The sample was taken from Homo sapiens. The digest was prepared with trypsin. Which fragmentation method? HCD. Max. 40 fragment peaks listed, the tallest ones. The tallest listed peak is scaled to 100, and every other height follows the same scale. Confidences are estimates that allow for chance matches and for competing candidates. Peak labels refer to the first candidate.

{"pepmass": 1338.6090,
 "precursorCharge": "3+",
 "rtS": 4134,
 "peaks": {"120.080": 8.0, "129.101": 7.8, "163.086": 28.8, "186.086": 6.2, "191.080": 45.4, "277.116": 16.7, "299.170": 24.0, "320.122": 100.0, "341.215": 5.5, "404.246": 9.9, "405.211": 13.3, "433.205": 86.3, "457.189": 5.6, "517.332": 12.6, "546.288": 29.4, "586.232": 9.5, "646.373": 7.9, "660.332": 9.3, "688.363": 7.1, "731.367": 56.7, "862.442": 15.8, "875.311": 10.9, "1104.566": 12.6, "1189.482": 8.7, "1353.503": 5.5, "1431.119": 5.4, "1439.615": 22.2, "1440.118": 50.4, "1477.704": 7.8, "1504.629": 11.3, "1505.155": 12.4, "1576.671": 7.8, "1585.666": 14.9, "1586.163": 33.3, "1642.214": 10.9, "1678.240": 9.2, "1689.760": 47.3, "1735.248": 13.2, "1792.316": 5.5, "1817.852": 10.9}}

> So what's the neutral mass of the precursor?
The expression (m/z − 1.00728) × 3 evaluates to 4012.805 Da.

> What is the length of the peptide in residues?
Length: 32 residues.

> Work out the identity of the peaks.
120.080	imm F
129.101	y(1)-H2O
163.086	a(1)
186.086	int(NA)
191.080	b(1)
299.170	int(INA)
320.122	b(2)
341.215	int(IIN)
404.246	y(3)
405.211	a(3)
433.205	b(3)
457.189	int(EPTE)
517.332	y(4)
546.288	b(4)
586.232	int(PTEEE)
646.373	y(5)
660.332	b(5)
731.367	b(6)
862.442	y(7)
1104.566	y(9)
1439.615	y(23)++
1440.118	y(23)++ isotope
1576.671	b(25)++
1585.666	y(25)++
1586.163	y(25)++ isotope
1642.214	y(26)++
1689.760	y(14)
1817.852	y(15)

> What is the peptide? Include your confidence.
[Carbamyl]-FEIINAIYEPTEEEC[Carbamidomethyl]EWKPDEEDEISEELKEK (confidence 0.99)